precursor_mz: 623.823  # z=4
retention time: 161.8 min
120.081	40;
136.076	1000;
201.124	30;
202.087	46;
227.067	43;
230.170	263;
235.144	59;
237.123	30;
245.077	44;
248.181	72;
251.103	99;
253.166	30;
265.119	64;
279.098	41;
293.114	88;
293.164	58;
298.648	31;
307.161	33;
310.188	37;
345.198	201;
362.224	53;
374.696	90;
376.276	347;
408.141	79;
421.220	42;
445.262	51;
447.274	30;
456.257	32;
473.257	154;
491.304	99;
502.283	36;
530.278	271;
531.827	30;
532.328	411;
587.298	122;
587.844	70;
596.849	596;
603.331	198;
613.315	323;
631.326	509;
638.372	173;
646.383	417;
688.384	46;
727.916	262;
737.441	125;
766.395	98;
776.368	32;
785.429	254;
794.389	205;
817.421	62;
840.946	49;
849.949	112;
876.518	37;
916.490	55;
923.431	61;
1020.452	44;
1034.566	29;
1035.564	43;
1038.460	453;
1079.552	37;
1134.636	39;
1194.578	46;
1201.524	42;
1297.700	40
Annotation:
* 376.276 = y1
* 491.304 = y2
* 638.372 = y3
* 737.441 = y4
* 447.274 = y5++
* 532.328 = y7++
* 596.849 = y8++
* 646.383 = y9++
* 727.916 = y10++
* 785.429 = y11++
* 849.949 = y12++
* 345.198 = b1
* 473.257 = b2
* 530.278 = b3
* 631.326 = b4
* 794.389 = b5
* 923.431 = b6
* 1038.460 = b7
* 1201.524 = b8
* 876.518 = y5-NH3
* 587.844 = y8-H2O++
* 840.946 = y12-H2O++
* 613.315 = b4-H2O
* 1020.452 = b7-H2O
* 445.262 = a2
* 502.283 = a3
* 603.331 = a4
* 766.395 = a5
* 227.067 = int ED-H2O
* 237.123 = int TY-CO
* 245.077 = int ED
* 251.103 = int DY-CO
* 265.119 = int TY
* 279.098 = int DY
* 293.114 = int YE
* 408.141 = int YED
* 456.257 = int EGLR
* 120.081 = immonium F
* 136.076 = immonium Y
* 230.170 = tag ion
Best hit: (+229.16)-DQGTYEDYVEGLRVFDK(+229.16)
Est. probability: 99%
PTMs: a TMT 6/10/11-plex tag on the N-terminus and a TMT 6/10/11-plex tag on K17
Molecular formula: C106[13C]8H172N24[15N]2O36
Intensity explained: 87%
Backbone bonds with an ion: 15 of 16
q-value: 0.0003
Measured neutral mass: 2491.263 Da
Order not shown by the fragments: G11-L12

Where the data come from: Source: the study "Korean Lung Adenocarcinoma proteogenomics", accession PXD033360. The sample comes from Homo sapiens. Sample details: material: lung tissue; clinical group: never-smoker lung adenocarcinoma without EGFR or ALK alteration; extract: tryptic peptides, high-pH reversed-phase fraction, global proteome; fraction: 8. Proteins were proteolysed with trypsin. Instrument: Q Exactive (fragmentation by HCD).